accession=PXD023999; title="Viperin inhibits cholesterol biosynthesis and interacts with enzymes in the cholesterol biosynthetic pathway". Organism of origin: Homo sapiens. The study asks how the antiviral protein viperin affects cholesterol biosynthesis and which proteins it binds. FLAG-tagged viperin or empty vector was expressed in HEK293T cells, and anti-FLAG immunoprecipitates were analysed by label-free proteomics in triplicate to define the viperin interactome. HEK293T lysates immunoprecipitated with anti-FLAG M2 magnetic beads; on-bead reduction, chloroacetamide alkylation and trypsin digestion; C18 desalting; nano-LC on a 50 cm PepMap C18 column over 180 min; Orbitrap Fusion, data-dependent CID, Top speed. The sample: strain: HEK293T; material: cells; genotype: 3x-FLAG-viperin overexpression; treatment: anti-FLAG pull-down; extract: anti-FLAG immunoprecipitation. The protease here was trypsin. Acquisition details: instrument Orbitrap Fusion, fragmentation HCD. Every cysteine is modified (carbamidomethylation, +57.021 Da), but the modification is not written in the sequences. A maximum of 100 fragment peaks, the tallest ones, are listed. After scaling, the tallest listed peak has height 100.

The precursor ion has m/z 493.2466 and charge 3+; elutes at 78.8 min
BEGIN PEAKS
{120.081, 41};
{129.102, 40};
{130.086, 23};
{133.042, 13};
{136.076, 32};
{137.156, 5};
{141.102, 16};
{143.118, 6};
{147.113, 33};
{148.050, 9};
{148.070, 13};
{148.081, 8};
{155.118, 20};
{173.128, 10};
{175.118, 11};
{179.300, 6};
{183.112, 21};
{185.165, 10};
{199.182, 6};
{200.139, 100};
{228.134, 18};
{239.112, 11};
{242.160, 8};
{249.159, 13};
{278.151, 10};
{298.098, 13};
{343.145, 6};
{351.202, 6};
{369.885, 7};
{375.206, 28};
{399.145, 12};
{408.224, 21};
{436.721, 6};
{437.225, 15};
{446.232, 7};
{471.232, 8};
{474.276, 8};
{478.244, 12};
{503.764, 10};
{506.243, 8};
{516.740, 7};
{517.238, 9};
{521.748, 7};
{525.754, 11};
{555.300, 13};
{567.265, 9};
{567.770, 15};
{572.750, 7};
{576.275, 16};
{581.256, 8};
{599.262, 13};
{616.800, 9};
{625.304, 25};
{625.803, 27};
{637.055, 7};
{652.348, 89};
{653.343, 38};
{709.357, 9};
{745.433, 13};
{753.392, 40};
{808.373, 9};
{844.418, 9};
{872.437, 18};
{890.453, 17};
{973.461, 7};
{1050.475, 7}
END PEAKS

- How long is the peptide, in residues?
  13 residues long.

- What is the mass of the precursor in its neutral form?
  1476.718 Da, calculated as (m/z − 1.00728) × 3.

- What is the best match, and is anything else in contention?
  NIVTCHTPFGGFK
Confidence: 99%
Competing matches: -

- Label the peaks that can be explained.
  147.113 is y1, 351.202 is y3, 408.224 is y4, 555.300 is y5, 278.151 is y5++, 652.348 is y6, 753.392 is y7, 890.453 is y8, 1050.475 is y9, 525.754 is y9++, 576.275 is y10++, 625.803 is y11++, 228.134 is b2, 129.102 is y1-H2O, 130.086 is y1-NH3, 872.437 is y8-H2O, 436.721 is y8-H2O++, 437.225 is y8-NH3++, 516.740 is y9-H2O++, 517.238 is y9-NH3++, 567.265 is y10-H2O++, 616.800 is y11-H2O++, 808.373 is b7-H2O, 200.139 is a2, 239.112 is internal-HT, 298.098 is internal-CH, 399.145 is internal-TCH, 506.243 is internal-PFGGF, 120.081 is imm. F, 133.042 is imm. C(cam)

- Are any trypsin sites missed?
  None present.

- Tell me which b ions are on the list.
  b2.

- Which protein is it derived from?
  Aldehyde dehydrogenase X, mitochondrial (ALDH1B1, P30837), residues 474 to 486.

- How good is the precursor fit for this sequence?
  A theoretical m/z of 493.2467 puts the error at -0.3 ppm.